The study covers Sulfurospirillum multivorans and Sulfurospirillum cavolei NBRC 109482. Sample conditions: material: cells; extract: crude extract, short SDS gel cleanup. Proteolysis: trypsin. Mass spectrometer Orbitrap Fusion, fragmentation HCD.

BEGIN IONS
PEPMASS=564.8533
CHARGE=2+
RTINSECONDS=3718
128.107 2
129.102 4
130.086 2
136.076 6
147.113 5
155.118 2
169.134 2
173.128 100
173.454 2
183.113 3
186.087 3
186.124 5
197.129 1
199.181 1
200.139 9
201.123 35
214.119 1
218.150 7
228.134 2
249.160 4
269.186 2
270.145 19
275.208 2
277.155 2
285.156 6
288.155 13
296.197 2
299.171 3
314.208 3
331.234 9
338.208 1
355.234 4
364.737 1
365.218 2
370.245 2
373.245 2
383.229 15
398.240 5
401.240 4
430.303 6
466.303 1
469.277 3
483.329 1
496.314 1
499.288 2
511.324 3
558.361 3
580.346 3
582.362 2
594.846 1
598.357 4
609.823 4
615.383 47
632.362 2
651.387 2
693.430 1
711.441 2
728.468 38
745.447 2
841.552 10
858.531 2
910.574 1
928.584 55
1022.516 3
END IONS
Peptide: SISLLGQVLAK (0.99)
PTMs: none
Theoretical neutral mass: 1127.6914 Da
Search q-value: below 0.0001
Observed mass: 1127.692 Da
Identified fragments: y1-H2O at 129.102, y1-NH3 at 130.086, y1 at 147.113, a2 at 173.128, b2-H2O at 183.113, internal GQ at 186.087, y2-H2O at 200.139, b2 at 201.123, y2 at 218.150, internal QV at 228.134, b3-H2O at 270.145, internal GQV at 285.156, b3 at 288.155, internal LGQ at 299.171, y3-NH3 at 314.208, y3 at 331.234, y7 2+ at 364.737, a4 at 373.245, b4-H2O at 383.229, internal LGQV at 398.240, b4 at 401.240, y4 at 430.303, b5-H2O at 496.314, y5 at 558.361, y6-NH3 at 598.357, y6 at 615.383, y7-NH3 at 711.441, y7 at 728.468, y8 at 841.552, y9-H2O at 910.574, y9 at 928.584